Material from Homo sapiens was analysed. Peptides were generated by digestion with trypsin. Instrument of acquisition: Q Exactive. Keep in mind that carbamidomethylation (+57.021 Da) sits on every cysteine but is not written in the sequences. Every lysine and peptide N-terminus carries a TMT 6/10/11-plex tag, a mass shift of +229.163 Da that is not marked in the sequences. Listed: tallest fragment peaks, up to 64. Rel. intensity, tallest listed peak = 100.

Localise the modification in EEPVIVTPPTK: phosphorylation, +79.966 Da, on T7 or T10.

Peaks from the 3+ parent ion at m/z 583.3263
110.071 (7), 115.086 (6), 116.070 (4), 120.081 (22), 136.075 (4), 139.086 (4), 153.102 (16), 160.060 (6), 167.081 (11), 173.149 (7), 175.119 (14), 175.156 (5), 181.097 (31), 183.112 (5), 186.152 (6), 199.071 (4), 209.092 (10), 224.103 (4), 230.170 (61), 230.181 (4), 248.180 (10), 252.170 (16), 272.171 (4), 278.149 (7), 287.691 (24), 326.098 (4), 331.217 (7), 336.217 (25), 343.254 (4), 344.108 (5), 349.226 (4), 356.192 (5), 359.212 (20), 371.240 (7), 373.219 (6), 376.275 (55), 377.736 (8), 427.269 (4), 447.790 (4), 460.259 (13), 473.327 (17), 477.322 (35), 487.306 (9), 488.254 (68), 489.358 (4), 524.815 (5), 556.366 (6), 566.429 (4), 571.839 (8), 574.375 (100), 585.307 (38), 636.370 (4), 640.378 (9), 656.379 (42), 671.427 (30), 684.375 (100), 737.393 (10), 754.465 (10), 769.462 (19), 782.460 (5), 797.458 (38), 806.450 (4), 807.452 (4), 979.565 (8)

y2 at 477.322, y3 at 574.375 and y4 at 671.427 can be explained by T7 but not by T10. The modification lies on T7, hence EEPVIVT(ph)PPTK.

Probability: 0.99
Labelled peaks: 230.170 -> cleaved tag | 287.691 -> y3 2+ | 331.217 -> a1 | 336.217 -> y4 2+ | 359.212 -> b1 | 376.275 -> y1 | 377.736 -> y5-H3PO4 2+ | 427.269 -> y6-H3PO4 2+ | 460.259 -> a2 | 477.322 -> y2 | 488.254 -> b2 | 556.366 -> y3-H2O | 574.375 -> y3 | 585.307 -> b3 | 656.379 -> a4 | 671.427 -> y4 | 684.375 -> b4 | 754.465 -> y5-H3PO4 | 769.462 -> a5 | 797.458 -> b5 | 979.565 -> b7-H3PO4